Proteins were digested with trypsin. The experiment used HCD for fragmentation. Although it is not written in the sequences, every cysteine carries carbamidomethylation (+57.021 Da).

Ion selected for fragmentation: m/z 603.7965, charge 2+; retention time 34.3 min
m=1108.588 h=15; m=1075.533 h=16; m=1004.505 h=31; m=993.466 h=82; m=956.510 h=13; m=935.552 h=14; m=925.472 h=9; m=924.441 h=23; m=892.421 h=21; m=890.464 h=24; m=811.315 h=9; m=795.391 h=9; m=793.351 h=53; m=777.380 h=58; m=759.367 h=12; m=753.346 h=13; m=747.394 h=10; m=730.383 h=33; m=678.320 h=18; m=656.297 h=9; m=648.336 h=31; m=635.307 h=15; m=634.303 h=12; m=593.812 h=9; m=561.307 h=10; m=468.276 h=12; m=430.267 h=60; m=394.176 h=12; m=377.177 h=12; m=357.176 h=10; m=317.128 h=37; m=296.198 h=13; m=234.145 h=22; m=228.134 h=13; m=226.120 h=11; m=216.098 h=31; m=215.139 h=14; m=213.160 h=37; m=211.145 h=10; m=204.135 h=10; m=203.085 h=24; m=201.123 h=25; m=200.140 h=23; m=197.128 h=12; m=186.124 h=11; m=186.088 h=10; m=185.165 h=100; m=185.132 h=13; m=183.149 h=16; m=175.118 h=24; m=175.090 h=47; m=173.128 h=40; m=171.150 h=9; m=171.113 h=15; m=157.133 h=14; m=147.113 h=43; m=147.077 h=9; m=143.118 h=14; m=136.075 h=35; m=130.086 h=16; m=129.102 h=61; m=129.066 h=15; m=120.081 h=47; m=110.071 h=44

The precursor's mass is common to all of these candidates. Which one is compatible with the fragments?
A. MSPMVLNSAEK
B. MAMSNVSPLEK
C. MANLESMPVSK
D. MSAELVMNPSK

C, peptide MANLESMPVSK.

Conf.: 0.99
Matched peaks:
m/z 147.113: y1
m/z 234.145: y2
m/z 430.267: y4
m/z 561.307: y5
m/z 648.336: y6
m/z 777.380: y7
m/z 890.464: y8
m/z 1004.505: y9
m/z 1075.533: y10
m/z 203.085: b2
m/z 317.128: b3
m/z 129.102: y1-H2O
m/z 130.086: y1-NH3
m/z 759.367: y7-H2O
m/z 175.090: a2
m/z 357.176: int NLE